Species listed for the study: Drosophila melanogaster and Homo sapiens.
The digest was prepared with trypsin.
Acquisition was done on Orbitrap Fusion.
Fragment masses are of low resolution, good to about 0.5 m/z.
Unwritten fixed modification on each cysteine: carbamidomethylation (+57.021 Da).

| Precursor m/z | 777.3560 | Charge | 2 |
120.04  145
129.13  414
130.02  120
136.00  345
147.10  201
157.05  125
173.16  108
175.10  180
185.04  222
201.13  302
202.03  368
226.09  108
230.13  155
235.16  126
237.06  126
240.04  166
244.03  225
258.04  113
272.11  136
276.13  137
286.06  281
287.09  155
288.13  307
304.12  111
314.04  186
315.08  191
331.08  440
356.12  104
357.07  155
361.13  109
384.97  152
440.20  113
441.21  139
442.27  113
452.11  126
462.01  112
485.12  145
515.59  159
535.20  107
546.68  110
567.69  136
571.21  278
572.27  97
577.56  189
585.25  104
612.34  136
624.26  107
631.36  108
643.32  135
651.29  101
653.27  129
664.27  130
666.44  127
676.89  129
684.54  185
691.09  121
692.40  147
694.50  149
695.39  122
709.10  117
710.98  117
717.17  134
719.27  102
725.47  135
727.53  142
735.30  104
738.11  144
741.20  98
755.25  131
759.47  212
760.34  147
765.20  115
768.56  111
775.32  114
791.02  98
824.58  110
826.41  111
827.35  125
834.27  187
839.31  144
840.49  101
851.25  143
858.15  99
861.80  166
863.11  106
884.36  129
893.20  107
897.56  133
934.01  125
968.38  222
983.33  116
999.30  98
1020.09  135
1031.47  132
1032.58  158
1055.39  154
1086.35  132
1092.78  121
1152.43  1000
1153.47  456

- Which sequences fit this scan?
  SNEAPSETSSLFER [almost certain]

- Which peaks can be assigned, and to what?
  [(175.10, "y1"), (304.12, "y2"), (651.29, "y5"), (839.31, "y7"), (968.38, "y8"), (1055.39, "y9"), (1152.43, "y10"), (676.89, "y12^2"), (202.03, "b2"), (331.08, "b3"), (157.05, "y1-H2O"), (286.06, "y2-H2O"), (185.04, "b2-NH3"), (314.04, "b3-NH3"), (768.56, "p-H2O^2"), (120.04, "imm(F)"), (840.49, "y7 M+1"), (1153.47, "y10 M+1")]